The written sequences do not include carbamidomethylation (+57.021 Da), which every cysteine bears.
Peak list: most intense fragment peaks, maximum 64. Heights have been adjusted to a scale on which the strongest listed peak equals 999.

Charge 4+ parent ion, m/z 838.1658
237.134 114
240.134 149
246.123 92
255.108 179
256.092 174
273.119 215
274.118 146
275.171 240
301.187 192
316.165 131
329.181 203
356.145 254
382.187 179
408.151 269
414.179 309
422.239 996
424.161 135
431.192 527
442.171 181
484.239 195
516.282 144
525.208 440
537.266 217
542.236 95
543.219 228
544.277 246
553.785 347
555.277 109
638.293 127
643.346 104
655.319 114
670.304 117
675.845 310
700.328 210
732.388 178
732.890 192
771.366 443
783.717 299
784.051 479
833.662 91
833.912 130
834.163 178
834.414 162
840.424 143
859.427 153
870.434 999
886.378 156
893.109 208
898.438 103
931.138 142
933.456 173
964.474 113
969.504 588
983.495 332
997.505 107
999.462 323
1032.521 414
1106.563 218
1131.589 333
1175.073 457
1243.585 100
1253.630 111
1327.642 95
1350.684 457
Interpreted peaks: int. HV (237.134); int. SW-28 (246.123); b3-18 (255.108); b3-17 (256.092); b3 (273.119); int. SW (274.118); y3 (275.171); int. EKA (329.181); int. PEE (356.145); int. PFH (382.187); y4 (422.239); b4-17 (442.171); int. PEEK (484.239); y5 (537.266); b5-18 (542.236); b5-17 (543.219); y10^2 (553.785); int. PEEKA (555.277); b6-18 (655.319); int. PEEKAD (670.304); y12^2 (675.845); y6 (700.328); y13^2 (732.388); y13^2 M+1 (732.890); y7 (771.366); y21^3 (783.717); y21^3 M+1 (784.051); precursor-18^4 (833.662); precursor-17^4 (833.912); precursor-17^4 M+1 (834.163); precursor-17^4 M+2 (834.414); y15^2 (840.424); y24^3 (859.427); y8 (870.434); y25^3 (893.109); y17^2 (933.456); y9 (969.504); b10-18 (983.495); y18^2 (997.505); y10 (1106.563); y21^2 (1175.073); y11 (1253.630); y12 (1350.684)
Putative IDs:
  QGSWTLTGGLPEEKADSELPFHVVAYDFGAK, confident
Chemical formula: C153H225N37O48
Monoisotopic mass: 3348.6303 Da
Explained intensity: 71%
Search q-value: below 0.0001
Protein's organism: Aliivibrio salmonicida
Residues whose order the peaks leave open: Q1-S3, W4-L6, G8-L10, P11-E13, A15-D16, S17-E18, G29-K31
Likely co-fragmented peptide: PAFDIVSEVDNVELK (2+, m/z 837.93): b3 (316.165); b4 (431.192); b5 (544.277); b6 (643.346); y9 (1032.521); y10 (1131.589)

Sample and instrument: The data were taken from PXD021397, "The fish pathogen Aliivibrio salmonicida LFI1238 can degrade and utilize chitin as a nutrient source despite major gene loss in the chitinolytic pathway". The sample was sourced from Aliivibrio salmonicida LFI1238. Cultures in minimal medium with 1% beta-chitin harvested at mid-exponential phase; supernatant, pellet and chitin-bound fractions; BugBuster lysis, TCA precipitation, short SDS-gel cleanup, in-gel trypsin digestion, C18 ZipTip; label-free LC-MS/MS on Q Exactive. Conditions of this sample: strain: LFI1238; medium: minimal medium with 1% beta-chitin as sole carbon source; time: mid-exponential phase. Proteolysis: trypsin. The spectra come from Q Exactive, and fragmentation was by HCD.